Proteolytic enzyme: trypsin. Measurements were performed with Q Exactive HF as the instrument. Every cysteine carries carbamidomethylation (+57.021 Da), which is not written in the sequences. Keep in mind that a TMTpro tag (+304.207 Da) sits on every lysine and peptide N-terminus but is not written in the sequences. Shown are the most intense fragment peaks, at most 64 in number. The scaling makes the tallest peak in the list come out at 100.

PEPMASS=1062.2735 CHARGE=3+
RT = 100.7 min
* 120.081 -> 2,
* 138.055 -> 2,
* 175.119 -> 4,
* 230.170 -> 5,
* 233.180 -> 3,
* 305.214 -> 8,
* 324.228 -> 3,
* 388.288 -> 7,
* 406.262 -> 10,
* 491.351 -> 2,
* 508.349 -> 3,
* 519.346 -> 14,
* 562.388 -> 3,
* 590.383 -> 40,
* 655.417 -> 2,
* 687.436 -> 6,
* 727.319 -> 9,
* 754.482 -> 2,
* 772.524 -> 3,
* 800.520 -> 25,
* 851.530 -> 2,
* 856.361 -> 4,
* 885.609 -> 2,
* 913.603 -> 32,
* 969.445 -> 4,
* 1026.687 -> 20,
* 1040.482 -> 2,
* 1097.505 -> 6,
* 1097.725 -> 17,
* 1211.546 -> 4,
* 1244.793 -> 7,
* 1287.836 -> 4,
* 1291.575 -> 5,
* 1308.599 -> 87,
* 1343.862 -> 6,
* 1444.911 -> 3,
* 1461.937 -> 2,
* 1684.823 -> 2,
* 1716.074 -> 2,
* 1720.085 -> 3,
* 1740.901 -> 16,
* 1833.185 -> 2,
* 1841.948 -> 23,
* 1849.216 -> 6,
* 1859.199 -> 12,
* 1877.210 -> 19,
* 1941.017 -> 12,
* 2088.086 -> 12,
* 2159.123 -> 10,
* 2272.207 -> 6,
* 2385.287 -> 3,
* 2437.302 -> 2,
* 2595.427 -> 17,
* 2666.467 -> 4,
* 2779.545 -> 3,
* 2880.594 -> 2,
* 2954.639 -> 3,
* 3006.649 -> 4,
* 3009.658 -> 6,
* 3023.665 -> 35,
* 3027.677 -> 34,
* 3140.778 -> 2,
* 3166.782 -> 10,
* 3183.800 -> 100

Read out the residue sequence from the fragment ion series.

Precursor: m/z 1062.2735; charge: 3+; neutral mass: 3183.799 Da.

Starting from water plus a proton (19.018), the y series reads from the C-terminus:
y1 175.119: +156.101 = R
y(n) 727.319: +552.200 = residues not identified by this step
y(n) 856.361: +129.042 = E
y(n) 969.445: +113.084 = L/I
y(n) 1040.482: +71.037 = A
y(n) 1097.505: +57.023 = G
y(n) 1211.546: +114.041 = N
y(n) 1308.599: +97.053 = P
y(n) 1740.901: +432.302 = K(+304.21)
y(n) 1841.948: +101.047 = T
y(n) 1941.017: +99.069 = V
y(n) 2088.086: +147.069 = F
y(n) 2159.123: +71.037 = A
y(n) 2272.207: +113.084 = L/I
y(n) 2385.287: +113.080 = L/I
y(n) 2595.427: +210.140 = a gap consistent with L/I + P
y(n) 2666.467: +71.040 = A
y(n) 2779.545: +113.078 = L/I
The whole peptide (MH+) lies 405.26 above the last y ion, matching T with the terminal +304.21

Series: b; read from: N-terminus; start: a proton (1.007):
b1 406.262: +405.255 = T with the terminal +304.21
b2 519.346: +113.084 = L/I
b3 590.383: +71.037 = A
b4 687.436: +97.053 = P
b5 800.520: +113.084 = L/I
b6 913.603: +113.083 = L/I
b7 1026.687: +113.084 = L/I
b8 1097.725: +71.038 = A
b9 1244.793: +147.068 = F
b10 1343.862: +99.069 = V
b11 1444.911: +101.049 = T
b12 1877.210: +432.299 = K(+304.21)

These steps get as far as TLAPLLLAFVTKPNGALE[gap 552.200]R, leaving the gaps open. I and L are not distinguished.

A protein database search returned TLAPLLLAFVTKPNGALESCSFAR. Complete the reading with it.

SC[+57.0215]SFA weighs 552.200, for the gap of 552.200.
Total: 3183.798 Da calculated, 3183.799 Da from the precursor.

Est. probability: 99%
Matched peaks:
y1+: 175.119
y6+: 727.319
y7+: 856.361
y8+: 969.445
y9+: 1040.482
y10+: 1097.505
y11+: 1211.546
y12+: 1308.599
y13+: 1740.901
y14+: 1841.948
y15+: 1941.017
y16+: 2088.086
y17+: 2159.123
y18+: 2272.207
y19+: 2385.287
y21+: 2595.427
y22+: 2666.467
y23+: 2779.545
b1+: 406.262
b2+: 519.346
b3+: 590.383
b4+: 687.436
b5+: 800.520
b6+: 913.603
b7+: 1026.687
b8+: 1097.725
b9+: 1244.793
b10+: 1343.862
b11+: 1444.911
b12+: 1877.210
y12-NH3+: 1291.575
b12-H2O+: 1859.199
a2+: 491.351
a3+: 562.388
a5+: 772.524
a6+: 885.609
a12+: 1849.216
PLL internal: 324.228
PLLLA internal: 508.349
PLLLAF internal: 655.417
imm F: 120.081
whole tag: 305.214